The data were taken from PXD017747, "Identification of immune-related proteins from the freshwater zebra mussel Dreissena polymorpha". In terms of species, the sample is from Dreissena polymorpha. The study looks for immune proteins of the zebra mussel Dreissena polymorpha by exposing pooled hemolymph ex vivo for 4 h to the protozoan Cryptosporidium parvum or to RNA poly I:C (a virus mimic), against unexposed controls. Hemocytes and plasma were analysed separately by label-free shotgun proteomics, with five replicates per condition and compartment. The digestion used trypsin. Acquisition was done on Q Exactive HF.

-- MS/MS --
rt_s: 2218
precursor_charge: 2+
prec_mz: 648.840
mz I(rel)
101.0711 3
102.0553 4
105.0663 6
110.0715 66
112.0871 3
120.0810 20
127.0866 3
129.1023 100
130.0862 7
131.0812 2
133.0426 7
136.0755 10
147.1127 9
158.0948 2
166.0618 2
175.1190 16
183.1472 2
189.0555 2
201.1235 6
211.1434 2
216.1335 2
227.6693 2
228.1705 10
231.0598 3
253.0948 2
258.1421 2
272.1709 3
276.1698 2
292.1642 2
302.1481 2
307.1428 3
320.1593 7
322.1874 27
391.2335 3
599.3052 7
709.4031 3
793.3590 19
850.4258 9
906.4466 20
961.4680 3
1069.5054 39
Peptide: VKYLNQNDFR (prob. 99%)
Modified residues: none
Monoisotopic mass: 1295.6622 Da
Bond coverage: 6 of 9
Organism: Dreissena polymorpha
Precursor neutral mass: 1295.665 Da
Order taken from the database: N5-D8
Annotated peaks: 101.07 is Q immonium | 112.09 is R-NH3 immonium | 120.08 is F immonium | 136.08 is Y immonium | 158.09 is y(1)-NH3+ | 175.12 is y(1)+ | 211.14 is b(2)-NH3+ | 228.17 is b(2)+ | 322.19 is y(2)+ | 391.23 is b(3)+ | 599.31 is y(9)++ | 793.36 is y(6)+ | 906.45 is y(7)+ | 1069.51 is y(8)+